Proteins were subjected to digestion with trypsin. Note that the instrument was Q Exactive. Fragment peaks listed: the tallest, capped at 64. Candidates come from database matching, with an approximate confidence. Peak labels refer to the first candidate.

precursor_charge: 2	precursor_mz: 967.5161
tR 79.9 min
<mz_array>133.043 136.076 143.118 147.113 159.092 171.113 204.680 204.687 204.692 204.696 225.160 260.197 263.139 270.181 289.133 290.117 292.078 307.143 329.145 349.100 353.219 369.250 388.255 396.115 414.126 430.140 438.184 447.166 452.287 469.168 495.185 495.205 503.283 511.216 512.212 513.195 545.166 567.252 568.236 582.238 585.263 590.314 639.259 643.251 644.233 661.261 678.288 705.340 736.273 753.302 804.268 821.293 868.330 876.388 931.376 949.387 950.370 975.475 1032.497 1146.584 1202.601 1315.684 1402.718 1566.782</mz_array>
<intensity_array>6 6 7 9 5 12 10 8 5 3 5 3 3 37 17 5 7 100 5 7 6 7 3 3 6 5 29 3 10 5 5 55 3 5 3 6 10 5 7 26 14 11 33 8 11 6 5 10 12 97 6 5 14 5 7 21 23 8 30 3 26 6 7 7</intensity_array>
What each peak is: 147.11 = y1, 260.20 = y2, 388.26 = y3, 503.28 = y4, 590.31 = y5, 705.34 = y6, 975.48 = y9, 1032.50 = y10, 1202.60 = y12, 1315.68 = y13, 1402.72 = y14, 171.11 = b2, 270.18 = b3, 369.25 = b4, 143.12 = a2, 329.15 = internal-NVD, 136.08 = Y immonium
First choice: GIVVYSLGIGGNVDSDQLK (99%)
Modifications: none
Precursor error: +1.0 ppm
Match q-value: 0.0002
Order not shown by the fragments: G1-I2, G8-I9, G11-V13